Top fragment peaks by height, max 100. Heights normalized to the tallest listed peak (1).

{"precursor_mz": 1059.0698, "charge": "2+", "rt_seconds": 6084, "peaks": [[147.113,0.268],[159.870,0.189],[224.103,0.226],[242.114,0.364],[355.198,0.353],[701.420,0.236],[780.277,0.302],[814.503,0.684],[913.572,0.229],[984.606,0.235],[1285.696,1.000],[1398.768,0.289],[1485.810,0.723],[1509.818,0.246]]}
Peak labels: {"147.11": "y1 +K", "701.42": "y6", "814.50": "y7 +I", "913.57": "y8 +V", "984.61": "y9 +A", "1285.70": "y12 +DDA", "1398.77": "y13 +I", "1485.81": "y14 +S", "242.11": "b3-H2O", "355.20": "b4-H2O"}
ID: ATSLSTASIDDAAVINDLIVK [0.90]
Chemical formula: C91H157N23O34
Mass error: -0.6 ppm
Share of listed intensity explained: 82%
Bond coverage: 8 of 20
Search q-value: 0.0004
Species: Cajanus cajan
Measured neutral mass: 2116.125 Da
Stretches of unproven order: A1-A7, D10-A12, N16-V20

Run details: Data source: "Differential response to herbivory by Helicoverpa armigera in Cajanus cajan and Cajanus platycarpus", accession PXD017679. The sample was obtained from Cajanus cajan. Recorded for this sample: material: leaf. Proteolytic enzyme: trypsin. The data come from Q Exactive HF.